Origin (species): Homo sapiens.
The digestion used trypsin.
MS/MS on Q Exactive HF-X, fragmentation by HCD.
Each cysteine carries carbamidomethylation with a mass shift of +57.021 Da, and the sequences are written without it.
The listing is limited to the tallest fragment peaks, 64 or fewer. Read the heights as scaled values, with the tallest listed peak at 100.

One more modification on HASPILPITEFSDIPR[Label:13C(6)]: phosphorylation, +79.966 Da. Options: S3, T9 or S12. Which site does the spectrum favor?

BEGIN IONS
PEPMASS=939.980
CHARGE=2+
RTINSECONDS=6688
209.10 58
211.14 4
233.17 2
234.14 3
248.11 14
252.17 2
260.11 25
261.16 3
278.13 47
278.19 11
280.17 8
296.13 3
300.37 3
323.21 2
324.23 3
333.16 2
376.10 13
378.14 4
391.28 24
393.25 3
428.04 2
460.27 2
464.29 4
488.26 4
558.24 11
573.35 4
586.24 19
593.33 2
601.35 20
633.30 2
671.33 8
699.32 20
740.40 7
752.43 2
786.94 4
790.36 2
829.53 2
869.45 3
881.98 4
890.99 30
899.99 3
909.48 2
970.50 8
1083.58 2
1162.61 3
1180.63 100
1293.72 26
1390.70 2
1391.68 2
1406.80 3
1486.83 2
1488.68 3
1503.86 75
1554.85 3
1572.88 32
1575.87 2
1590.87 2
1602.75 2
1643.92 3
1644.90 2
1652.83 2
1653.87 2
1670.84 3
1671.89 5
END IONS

The modified site is S3, giving HAS[Phospho]PILPITEFSDIPR[Label:13C(6)]. y10 at 1180.63, y11 at 1293.72 and y13 at 1503.86 can be matched with the modification on S3, but not with it on T9. The assignment to S3 agrees with y10 at 1180.63, y11 at 1293.72 and y13 at 1503.86, while the assignment to S12 does not.

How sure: secure
Annotation: 1180.63 y10; 1503.86 y13; 209.10 b2; 278.13 b3-98; 1572.88 y14-98; 890.99 precursor-98^2; 1293.72 y11; 391.28 y3; 699.32 b6; 601.35 b6-98; 586.24 b5; 376.10 b3; 558.24 a5; 278.19 y2; 671.33 a6; 970.50 y8; 740.40 y6; 378.14 internal-S[Phospho]PI; 488.26 b5-98; 211.14 internal-PI; 786.94 y14-98^2; 1670.84 y14; 1643.92 y15-98; 1162.61 y10-18; 261.16 y2-17; 869.45 y7; 1488.68 b13; 324.23 internal-PIL; 1406.80 y12; 752.43 y13^2; 1390.70 b13-98; 1083.58 y9; 1486.83 y13-17; 593.33 y5; 1652.83 y14-18